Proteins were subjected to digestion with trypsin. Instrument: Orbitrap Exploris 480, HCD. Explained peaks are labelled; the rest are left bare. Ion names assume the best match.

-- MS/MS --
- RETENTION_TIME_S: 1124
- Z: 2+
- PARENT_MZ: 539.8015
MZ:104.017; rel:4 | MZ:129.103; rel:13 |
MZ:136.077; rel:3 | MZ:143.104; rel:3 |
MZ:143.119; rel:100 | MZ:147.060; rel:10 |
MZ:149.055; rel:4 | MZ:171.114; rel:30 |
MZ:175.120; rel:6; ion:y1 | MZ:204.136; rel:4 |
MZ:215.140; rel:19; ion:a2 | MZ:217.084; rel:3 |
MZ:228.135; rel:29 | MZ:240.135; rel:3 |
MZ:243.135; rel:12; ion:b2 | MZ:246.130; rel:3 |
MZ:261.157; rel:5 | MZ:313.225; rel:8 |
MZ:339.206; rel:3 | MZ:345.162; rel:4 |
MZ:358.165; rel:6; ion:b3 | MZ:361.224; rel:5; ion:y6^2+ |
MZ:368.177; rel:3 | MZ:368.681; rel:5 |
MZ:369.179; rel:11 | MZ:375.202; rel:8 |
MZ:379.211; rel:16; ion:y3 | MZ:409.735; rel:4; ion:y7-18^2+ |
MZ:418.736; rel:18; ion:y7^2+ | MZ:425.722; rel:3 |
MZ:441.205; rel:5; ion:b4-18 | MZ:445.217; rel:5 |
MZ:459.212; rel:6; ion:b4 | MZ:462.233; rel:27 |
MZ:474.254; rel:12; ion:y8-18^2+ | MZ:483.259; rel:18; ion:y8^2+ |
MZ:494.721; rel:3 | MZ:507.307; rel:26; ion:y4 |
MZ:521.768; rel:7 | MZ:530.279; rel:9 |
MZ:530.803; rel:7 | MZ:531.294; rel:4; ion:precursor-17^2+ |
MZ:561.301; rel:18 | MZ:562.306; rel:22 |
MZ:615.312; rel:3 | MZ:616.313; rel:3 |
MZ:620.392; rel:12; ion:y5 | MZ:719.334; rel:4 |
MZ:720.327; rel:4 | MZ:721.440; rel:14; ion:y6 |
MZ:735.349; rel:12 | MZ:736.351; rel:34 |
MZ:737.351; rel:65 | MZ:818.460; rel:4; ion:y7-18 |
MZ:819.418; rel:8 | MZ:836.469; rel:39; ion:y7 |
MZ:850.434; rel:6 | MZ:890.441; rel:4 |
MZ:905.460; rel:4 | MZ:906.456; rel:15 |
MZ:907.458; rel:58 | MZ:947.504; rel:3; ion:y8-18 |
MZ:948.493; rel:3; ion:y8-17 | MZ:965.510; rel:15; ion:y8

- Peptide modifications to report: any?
  No, there is none to report.

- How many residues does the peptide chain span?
  It contains 9 residues.

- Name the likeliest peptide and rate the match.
  1. LEDTIKGFR - firm